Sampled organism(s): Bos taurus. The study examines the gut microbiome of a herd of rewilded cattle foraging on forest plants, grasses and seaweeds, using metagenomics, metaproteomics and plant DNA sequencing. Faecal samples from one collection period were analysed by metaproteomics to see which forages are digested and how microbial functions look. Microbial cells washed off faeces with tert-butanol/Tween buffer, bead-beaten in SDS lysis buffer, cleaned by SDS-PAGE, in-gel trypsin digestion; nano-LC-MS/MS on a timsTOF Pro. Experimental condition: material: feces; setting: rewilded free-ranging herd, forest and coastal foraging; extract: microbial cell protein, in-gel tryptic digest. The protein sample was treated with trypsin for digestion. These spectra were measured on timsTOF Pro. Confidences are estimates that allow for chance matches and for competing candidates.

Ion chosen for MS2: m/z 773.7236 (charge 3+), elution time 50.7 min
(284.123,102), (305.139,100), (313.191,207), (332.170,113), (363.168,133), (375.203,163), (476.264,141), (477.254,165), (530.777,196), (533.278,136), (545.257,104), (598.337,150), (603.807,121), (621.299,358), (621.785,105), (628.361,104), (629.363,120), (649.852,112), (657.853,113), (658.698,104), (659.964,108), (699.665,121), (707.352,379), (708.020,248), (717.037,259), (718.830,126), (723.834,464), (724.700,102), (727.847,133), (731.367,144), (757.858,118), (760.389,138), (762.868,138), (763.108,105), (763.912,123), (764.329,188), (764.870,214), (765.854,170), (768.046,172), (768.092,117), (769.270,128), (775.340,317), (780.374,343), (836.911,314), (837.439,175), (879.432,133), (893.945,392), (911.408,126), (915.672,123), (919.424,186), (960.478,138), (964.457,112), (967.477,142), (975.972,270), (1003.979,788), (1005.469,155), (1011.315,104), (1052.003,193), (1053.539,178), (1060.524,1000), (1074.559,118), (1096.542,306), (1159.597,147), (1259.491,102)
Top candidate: (cam)-AALGYNILTQEEAQHVYDAR - 0.35
Precursor neutral mass: 2318.149 Da
Peaks accounted for:
b(3) 313.19
b(5) 533.28
y(18) 3+ 707.35
y(12) 2+ 723.83
b(7) 760.39
parent-NH3 3+ 768.05
y(13) 2+ 780.37
y(14) 2+ 836.91
y(15) 2+ 893.95
y(17) 2+ 1003.98
y(18)-NH3 2+ 1052.00
y(18) 2+ 1060.52